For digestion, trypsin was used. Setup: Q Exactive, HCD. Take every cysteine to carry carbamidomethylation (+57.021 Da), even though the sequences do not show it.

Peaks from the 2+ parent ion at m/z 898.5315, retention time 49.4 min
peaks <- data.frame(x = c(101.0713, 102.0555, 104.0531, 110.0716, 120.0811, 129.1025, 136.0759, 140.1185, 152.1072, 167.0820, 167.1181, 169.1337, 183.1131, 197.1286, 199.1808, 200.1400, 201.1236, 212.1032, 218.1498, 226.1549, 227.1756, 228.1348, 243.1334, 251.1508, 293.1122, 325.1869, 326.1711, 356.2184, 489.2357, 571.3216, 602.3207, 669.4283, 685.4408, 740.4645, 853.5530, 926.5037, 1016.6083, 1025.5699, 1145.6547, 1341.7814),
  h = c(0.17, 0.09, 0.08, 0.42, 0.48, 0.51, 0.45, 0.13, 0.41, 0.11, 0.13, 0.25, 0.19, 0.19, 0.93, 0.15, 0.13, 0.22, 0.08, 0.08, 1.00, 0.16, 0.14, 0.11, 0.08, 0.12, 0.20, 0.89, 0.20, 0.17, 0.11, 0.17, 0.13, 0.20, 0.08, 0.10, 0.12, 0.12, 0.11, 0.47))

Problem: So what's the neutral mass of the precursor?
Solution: The m/z less the proton mass (1.00728), all multiplied by 2, is 1795.048 Da.

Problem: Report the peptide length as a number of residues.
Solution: 16 residues.

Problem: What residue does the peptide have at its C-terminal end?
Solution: Lysine, symbol K.

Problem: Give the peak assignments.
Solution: {"102.0555": "immonium E", "129.1025": "y1-H2O", "136.0759": "immonium Y", "169.1337": "int VP-CO", "197.1286": "int VP", "199.1808": "a2", "200.1400": "y2-H2O", "201.1236": "y2-NH3", "218.1498": "y2", "227.1756": "b2", "243.1334": "int IE", "293.1122": "int EY", "325.1869": "int AGK[+68.0262]", "326.1711": "int EVP", "356.2184": "b3", "489.2357": "int PVEY", "602.3207": "int PVEYI", "669.4283": "y6", "740.4645": "y7", "853.5530": "y8", "1016.6083": "y9", "1145.6547": "y10", "1341.7814": "y12"}

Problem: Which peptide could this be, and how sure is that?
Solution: LIEVPVEYIAGK[+68.0262]VVAK
Match probability: 99%

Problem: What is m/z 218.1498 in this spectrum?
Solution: The signal at m/z 218.1498 is annotated y2: the last 2 residues (AK), charge 1+.

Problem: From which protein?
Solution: DNA-directed RNA polymerase subunit beta (rpoB, P0A8V4), residues 284 to 299.

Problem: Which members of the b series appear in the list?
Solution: b2 and b3.

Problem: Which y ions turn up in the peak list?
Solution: y2, y6, y7, y8, y9, y10 and y12.